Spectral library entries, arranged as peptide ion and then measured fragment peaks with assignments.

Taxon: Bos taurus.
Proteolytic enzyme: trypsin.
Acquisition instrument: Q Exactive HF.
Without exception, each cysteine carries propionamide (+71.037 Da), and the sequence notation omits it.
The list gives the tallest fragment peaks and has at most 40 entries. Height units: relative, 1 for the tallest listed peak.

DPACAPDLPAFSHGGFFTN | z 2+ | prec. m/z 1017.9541
1506.701,1.000 <y14>
424.181,0.868
353.147,0.593
1181.539,0.575 <y11>
204.087,0.562
284.123,0.559 <b3>
529.207,0.429 <b5>
213.087,0.421 <b2>
168.066,0.336
147.059,0.292
866.375,0.249 <y8>
1577.722,0.246 <y15>
1294.628,0.240 <y12>
458.171,0.240 <b4>
266.114,0.224 <b3-H2O>
1489.669,0.217 <b15-H2O>
175.119,0.215
745.343,0.200
430.176,0.198 <a4>
779.348,0.189 <y7>
185.092,0.172 <a2>
865.416,0.160
169.097,0.157 <int(PA)>
326.172,0.144 <int(PDL)>
1335.622,0.142
1008.970,0.140
1374.654,0.139
343.143,0.137 <int(PAC)>
414.179,0.130 <int(PACA)>
1013.436,0.130 <y9>
1126.535,0.129
746.357,0.114
938.822,0.114
854.390,0.107
227.177,0.104
892.403,0.104 <b17-H2O^2+>
310.143,0.097
540.258,0.096 <int(PAFSH)>
309.157,0.096
238.639,0.094
Chance of being right: 0.99

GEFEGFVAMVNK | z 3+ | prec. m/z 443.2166
120.081,1.000 <Imm-F>
562.301,0.371 <y5>
334.139,0.259 <b3>
261.156,0.258 <y2>
187.072,0.233 <b2>
129.103,0.225 <y1-H2O>
360.224,0.223 <y3>
491.262,0.215 <y4>
141.066,0.170
102.055,0.165 <Imm-E>
110.072,0.159
249.123,0.154 <int(EF-CO)>
159.077,0.148 <a2>
277.118,0.140 <int(EF)>
203.085,0.135 <int(AM)>
303.564,0.124
175.120,0.119
104.053,0.106 <Imm-M>
622.383,0.104
1166.786,0.103
691.753,0.099
244.129,0.096 <y2-NH3>
136.075,0.092
130.086,0.088 <y1-NH3>
517.907,0.088
226.119,0.088
147.113,0.087 <y1>
151.892,0.079
180.843,0.077
106.129,0.076
198.863,0.076
185.166,0.074
188.412,0.073
101.443,0.073
343.317,0.073
Chance of being right: 0.99

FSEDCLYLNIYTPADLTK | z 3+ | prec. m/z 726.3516
644.361,1.000 <y6>
908.470,0.869 <y8>
745.408,0.614 <y7>
284.124,0.246 <int(PAD)>
228.135,0.231 <int(LN)>
200.139,0.190 <int(LN-CO)>
322.684,0.183 <y6^2+>
929.362,0.169 <b7>
1011.516,0.162
766.307,0.159 <b6>
890.461,0.146 <y8-H2O>
1021.557,0.133 <y9>
1135.585,0.132 <y10>
476.274,0.129 <y4>
175.119,0.128
397.208,0.126 <int(PADL)>
1156.495,0.126 <b9>
249.161,0.125 <int(LY-CO)>
391.200,0.119 <int(YLN)>
498.256,0.117 <int(PADLT)>
361.243,0.110 <y3>
248.161,0.106 <y2>
183.113,0.099
277.154,0.098 <int(LY)>
451.198,0.098 <int(CLY)>
479.178,0.097 <b4>
328.187,0.095
207.113,0.092 <a2>
235.108,0.091 <b2>
547.308,0.090 <y5>
237.123,0.088 <int(YT-CO)>
1042.457,0.087 <b8>
480.245,0.086
989.455,0.084
265.118,0.083 <int(YT)>
626.344,0.082 <y6-H2O>
201.123,0.080
748.298,0.079 <b6-H2O>
171.113,0.078
496.204,0.077
Chance of being right: 0.99

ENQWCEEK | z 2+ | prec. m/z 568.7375
579.242,1.000 <y4>
226.082,0.720 <b2-H2O>
84.045,0.695 <Imm-E-H2O>
354.140,0.615 <b3-H2O>
765.323,0.614 <y5>
147.113,0.335 <y1>
101.071,0.309 <Imm-Q>
102.055,0.298 <a1>
542.706,0.281
276.155,0.250 <y2>
243.109,0.249 <int(NQ)>
258.144,0.246 <y2-H2O>
893.374,0.244 <y6>
876.363,0.236
405.197,0.228 <y3>
387.187,0.215 <y3-H2O>
478.171,0.214
159.092,0.188 <Imm-W>
212.976,0.175
438.190,0.171 <y6-H2O^2+>
129.103,0.163 <y1-H2O>
337.114,0.160
244.093,0.149 <b2>
496.182,0.148
84.081,0.142 <Imm-K-NH3>
199.071,0.141
495.194,0.133
551.709,0.129
130.065,0.121
209.055,0.113
523.194,0.110
551.213,0.107
540.222,0.102 <b4-H2O>
433.139,0.093 <int(CEE)>
648.518,0.091
372.150,0.089 <b3>
355.126,0.089 <b3-NH3>
1001.374,0.089
326.148,0.088
86.097,0.087
Chance of being right: 0.99